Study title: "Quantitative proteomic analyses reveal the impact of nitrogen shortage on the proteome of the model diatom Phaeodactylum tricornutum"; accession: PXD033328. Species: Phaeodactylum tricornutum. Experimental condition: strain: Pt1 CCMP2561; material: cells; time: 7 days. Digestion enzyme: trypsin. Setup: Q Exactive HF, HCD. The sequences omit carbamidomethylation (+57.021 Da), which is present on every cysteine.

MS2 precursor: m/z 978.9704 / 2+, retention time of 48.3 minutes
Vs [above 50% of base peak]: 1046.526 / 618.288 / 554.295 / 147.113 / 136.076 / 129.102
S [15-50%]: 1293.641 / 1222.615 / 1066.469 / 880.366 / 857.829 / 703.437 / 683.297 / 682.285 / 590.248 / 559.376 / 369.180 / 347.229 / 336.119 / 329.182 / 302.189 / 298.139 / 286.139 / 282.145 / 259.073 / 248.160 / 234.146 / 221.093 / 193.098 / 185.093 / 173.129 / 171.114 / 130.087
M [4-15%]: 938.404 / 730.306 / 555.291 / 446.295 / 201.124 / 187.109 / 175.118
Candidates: {"GYDSAGLATTDSDGSLVVTK": 0.99}
Modifications: none
Monoisotopic mass: 1955.9324 Da
Share of listed intensity explained: 41%
Cleavages seen: 10 of 19
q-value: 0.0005
Source protein: Glutamine--fructose-6-phosphate aminotransferase [isomerizing] (GFA1, B7G6T5)
Measured neutral mass: 1955.926 Da
Residues whose order the peaks leave open: G1-Y2, S4-L7, T9-D13, G14-S15
Fragment annotation: 129.10 is y1-H2O; 130.09 is y1-NH3; 136.08 is imm Y; 147.11 is y1; 193.10 is a2; 221.09 is b2; 248.16 is y2; 329.18 is internal SAGL; 336.12 is b3; 347.23 is y3; 446.30 is y4; 559.38 is y5; 703.44 is y7; 1222.62 is y12; 1293.64 is y13